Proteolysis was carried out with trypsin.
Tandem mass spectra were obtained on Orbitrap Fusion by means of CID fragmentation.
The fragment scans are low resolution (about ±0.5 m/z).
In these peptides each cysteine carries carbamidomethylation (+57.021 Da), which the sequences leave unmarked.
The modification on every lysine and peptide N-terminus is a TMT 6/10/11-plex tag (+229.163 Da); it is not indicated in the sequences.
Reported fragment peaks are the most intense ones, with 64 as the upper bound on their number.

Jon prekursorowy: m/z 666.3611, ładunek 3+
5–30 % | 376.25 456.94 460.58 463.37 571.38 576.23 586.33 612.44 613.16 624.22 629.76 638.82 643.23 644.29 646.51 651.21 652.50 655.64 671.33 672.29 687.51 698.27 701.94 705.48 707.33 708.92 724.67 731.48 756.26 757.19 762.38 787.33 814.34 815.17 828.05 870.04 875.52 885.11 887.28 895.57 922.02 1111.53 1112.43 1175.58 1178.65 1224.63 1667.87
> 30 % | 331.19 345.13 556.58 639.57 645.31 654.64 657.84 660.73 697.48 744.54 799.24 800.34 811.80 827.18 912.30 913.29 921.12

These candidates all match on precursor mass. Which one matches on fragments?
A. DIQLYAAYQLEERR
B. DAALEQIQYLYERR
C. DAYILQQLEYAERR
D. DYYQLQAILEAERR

Candidate D. Ion types: b and y; matched: 7 for A, 6 for B, 5 for C and 10 for D.

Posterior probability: 99%
What each peak is: b13++ or b5+ 912.30, b7++ 556.58, b4+ 799.24, y13++ 827.18, y2+ 331.19, b1+ 345.13, b3+ 671.33, b7+ 1111.53, b8++ 613.16, a3+ or y5-NH3+ 643.23, b7+ isotope 1112.43, b8+ 1224.63